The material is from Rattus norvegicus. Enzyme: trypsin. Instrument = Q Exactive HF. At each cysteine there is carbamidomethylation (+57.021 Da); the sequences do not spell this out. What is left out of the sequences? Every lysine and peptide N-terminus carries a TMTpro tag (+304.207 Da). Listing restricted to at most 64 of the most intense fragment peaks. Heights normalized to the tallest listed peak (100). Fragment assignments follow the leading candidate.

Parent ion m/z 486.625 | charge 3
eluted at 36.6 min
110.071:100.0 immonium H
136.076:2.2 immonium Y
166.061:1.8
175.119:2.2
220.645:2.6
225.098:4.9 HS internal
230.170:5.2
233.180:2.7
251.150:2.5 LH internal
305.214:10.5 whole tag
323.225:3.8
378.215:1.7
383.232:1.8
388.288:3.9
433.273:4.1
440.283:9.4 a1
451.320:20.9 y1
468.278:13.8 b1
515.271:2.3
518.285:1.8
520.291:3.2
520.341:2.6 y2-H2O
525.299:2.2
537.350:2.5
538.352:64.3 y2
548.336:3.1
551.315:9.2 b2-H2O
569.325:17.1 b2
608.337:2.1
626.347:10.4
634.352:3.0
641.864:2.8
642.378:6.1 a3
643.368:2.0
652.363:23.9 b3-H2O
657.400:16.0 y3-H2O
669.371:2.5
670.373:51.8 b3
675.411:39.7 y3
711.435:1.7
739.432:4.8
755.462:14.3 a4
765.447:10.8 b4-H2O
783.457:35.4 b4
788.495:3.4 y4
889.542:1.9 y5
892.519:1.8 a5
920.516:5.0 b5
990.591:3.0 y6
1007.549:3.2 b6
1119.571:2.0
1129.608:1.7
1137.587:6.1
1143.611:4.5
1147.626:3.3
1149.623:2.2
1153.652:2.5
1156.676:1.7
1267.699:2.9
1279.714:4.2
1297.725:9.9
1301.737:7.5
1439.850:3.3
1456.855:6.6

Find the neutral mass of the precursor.
Computed: 1456.853 Da. Method: (m/z − 1.00728) × 3.

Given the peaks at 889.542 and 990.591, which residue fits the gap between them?
Difference 101.049, in line with threonine (T) (residue mass 101.048).

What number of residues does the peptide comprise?
Residue count: 7.

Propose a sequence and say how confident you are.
{"YTTLHSK": 0.99}

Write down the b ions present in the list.
b1, b2, b3, b4, b5 and b6.